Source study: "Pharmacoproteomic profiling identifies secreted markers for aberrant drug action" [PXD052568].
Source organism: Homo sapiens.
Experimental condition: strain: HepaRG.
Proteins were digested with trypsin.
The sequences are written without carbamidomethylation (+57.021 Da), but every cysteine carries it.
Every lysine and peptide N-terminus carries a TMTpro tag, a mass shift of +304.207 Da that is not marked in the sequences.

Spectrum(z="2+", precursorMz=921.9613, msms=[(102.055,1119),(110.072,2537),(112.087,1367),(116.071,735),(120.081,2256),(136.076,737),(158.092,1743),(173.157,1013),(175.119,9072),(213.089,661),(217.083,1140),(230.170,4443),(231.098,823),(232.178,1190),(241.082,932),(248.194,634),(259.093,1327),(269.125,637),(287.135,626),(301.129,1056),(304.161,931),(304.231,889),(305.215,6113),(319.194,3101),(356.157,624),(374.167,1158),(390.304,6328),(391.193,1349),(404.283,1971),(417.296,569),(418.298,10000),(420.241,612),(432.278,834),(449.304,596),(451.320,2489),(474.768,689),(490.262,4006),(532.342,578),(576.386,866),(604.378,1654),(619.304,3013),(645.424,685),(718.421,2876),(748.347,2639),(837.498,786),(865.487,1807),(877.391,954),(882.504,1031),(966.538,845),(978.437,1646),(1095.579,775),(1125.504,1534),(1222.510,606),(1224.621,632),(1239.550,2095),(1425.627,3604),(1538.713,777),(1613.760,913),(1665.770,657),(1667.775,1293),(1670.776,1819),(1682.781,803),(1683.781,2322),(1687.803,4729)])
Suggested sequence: LWNFTEEEVSER
Estimated confidence: very high
Alternatives: none in contention
Mods: only the fixed ones; Formula: C76[13C]7H124N18[15N]2O27; Matched intensity: 66%; Cleavages seen: 11 of 11; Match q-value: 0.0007; Precursor neutral mass: 1841.908 Da; Stretches of unproven order: none
Peak identities: y1 +R at 175.119, y2 +E at 304.161, y3 +S at 391.193, y4 +V at 490.262, y5 +E at 619.304, y6 +E at 748.347, y7 +E at 877.391, y8 +T at 978.437, y9 +F at 1125.504, y10 +N at 1239.550, y11 +W at 1425.627, b1 +L at 418.298, b2 +W at 604.378, b3 +N at 718.421, b4 +F at 865.487, b5 +T at 966.538, b6 +E at 1095.579, b7 +E at 1224.621, y1-NH3 at 158.092, y2-NH3 at 287.135, y3-NH3 at 374.167, a1 at 390.304, a2 at 576.386, a4 at 837.498, internal TE-H2O at 213.089, internal SE at 217.083, internal TE at 231.098, internal EE-H2O at 241.082, internal EE at 259.093, internal WN at 301.129, E immonium at 102.055, R-NH3 immonium at 112.087, F immonium at 120.081, whole tag at 305.215